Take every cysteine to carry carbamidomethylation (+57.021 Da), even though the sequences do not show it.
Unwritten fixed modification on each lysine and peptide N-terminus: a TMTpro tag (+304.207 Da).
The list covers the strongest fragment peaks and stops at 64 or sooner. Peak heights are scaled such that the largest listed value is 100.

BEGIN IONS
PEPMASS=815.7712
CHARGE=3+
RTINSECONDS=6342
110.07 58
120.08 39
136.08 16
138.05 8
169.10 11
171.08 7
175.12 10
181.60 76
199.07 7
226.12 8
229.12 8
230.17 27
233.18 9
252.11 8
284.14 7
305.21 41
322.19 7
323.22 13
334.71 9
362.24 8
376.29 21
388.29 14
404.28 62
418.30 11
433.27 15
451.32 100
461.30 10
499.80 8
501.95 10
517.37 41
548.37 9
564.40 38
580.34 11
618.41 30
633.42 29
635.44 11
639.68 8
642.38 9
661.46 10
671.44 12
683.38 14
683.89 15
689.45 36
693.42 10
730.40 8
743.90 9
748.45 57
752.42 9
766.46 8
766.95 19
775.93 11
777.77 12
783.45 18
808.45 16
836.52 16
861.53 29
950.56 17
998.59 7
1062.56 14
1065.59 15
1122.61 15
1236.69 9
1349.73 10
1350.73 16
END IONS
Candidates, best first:
#1 VITAFNDGLNHLDS(+79.97)LK (very strong)
Mods: phosphorylation on S14
Molecular formula: C94[13C]14H176N23[15N]4O34P
Mass error: -1.8 ppm
Backbone bonds with an ion: 12 of 15
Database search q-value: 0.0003
Measured neutral mass: 2444.292 Da
Order not fixed by the main ion series: L9-N10, L12-S14
Fragment annotation:
110.07  imm. H
120.08  imm. F
229.12  int LD
252.11  int NH
305.21  whole tag
376.29  a1+
404.28  b1+
451.32  y1+
499.80  y6-H3PO4++
517.37  b2+
564.40  y2+
618.41  b3+
633.42  y3-H3PO4+
661.46  a4+
671.44  b4-H2O+
689.45  b4+
743.90  b11++
748.45  y4-H3PO4+
836.52  b5+
861.53  y5-H3PO4+
950.56  b6+
998.59  y6-H3PO4+
1065.59  b7+
1122.61  b8+
1349.73  b10+
1350.73  b10+ iso1

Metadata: The sample was obtained from Mus musculus. Conditions of this sample: strain: Collaborative Cross strains (mixed in multiplex); material: heart; treatment: fasted 6 hours; extract: Fe-NTA phosphopeptide enrichment; multiplexed samples: male and female mice of 58 Collaborative Cross strains plus pooled reference. Peptides were generated by digestion with trypsin. Peptides were fragmented with HCD.